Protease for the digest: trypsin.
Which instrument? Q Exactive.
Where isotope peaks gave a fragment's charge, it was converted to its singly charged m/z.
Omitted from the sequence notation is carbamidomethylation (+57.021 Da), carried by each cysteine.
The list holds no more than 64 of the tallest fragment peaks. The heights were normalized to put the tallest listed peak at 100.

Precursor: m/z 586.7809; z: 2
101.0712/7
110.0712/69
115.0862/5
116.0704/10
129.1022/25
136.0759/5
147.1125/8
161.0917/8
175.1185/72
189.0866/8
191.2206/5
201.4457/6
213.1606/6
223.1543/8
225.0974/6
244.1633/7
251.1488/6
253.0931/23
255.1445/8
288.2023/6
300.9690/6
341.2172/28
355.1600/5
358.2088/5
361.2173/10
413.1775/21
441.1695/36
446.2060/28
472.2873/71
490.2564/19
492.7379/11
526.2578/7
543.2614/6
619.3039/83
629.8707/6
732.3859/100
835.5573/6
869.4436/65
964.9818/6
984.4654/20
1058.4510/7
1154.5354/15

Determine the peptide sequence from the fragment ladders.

Precursor at m/z 586.7809 and 2+, hence neutral mass 1171.547 Da.

y ions read from the C-terminal end; the starting point is water plus a proton (19.018):
y1 175.1185: +156.1007 = R
y? 361.2173: +186.0988 = a gap consistent with W, or S + V
y? 490.2564: +129.0391 = E
y? 619.3039: +129.0475 = E
y? 732.3859: +113.0820 = L/I
y? 869.4436: +137.0577 = H
y? 984.4654: +115.0218 = D
MH+ minus the last y ion: 188.09 = a gap consistent with S + T

b-ion ladder, read starting at the N-terminus, from a single proton (1.007):
b2 189.0866: +188.0793 = a gap consistent with G + M, or S + T
b4 441.1695: +252.0829 = a gap consistent with D + H

Together the steps give [188.0793 Da]DHLEE[186.0988 Da]R, with each open stretch written as its mass. Any L could be I.

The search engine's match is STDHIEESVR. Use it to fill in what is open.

ST accounts for the 188.0793 gap (calc. 188.080).
SV accounts for the 186.0988 gap (calc. 186.100).
Total: 1171.547 Da calculated, 1171.547 Da from the precursor.

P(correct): 99%
Peaks accounted for:
* 732.39 = y6
* 619.30 = y5
* 175.12 = y1
* 110.07 = H immonium
* 869.44 = y7
* 441.17 = b4
* 253.09 = internal DH
* 413.18 = a4
* 984.47 = y8
* 490.26 = y4
* 492.74 = y8^2
* 361.22 = y3
* 189.09 = b2
* 223.15 = internal HI-CO
* 161.09 = a2
* 251.15 = internal HI
* 543.26 = y9^2
* 225.10 = internal DH-CO